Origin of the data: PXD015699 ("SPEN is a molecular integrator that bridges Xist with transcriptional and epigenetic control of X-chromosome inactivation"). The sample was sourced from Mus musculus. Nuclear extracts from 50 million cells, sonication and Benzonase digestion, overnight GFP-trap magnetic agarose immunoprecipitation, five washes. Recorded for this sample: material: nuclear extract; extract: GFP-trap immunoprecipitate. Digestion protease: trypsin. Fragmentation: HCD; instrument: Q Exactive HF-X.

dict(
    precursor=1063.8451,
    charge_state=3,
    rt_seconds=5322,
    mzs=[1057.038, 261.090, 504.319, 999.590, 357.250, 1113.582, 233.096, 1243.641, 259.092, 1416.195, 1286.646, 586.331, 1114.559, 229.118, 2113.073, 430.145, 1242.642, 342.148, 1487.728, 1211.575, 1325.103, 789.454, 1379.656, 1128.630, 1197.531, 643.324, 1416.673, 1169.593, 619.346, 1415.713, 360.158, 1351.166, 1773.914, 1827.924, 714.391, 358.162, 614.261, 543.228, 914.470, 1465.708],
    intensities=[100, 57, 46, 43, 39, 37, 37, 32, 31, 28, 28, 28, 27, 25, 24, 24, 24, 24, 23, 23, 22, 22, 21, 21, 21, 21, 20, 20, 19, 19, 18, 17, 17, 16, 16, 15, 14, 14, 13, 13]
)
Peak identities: 357.250: y3, 504.319: y4, 619.346: y5, 789.454: y7, 999.590: y9, 1128.630: y10, 1487.728: y13, 2113.073: y19, 1057.038: y19^2, 1113.582: y20^2, 1286.646: y23^2, 1351.166: y24^2, 261.090: b2, 360.158: b3, 342.148: b3-H2O, 233.096: a2, 229.118: int(VE), 259.092: int(EE), 358.162: int(VEE)
Top hit: EMVEESMQLPSIEAKEDDEPIGIDFPLK
Chance of being right: 0.99
Modifications: none; Share of listed intensity explained: 59%; Bond coverage: 13 of 27; Precursor neutral mass: 3188.513 Da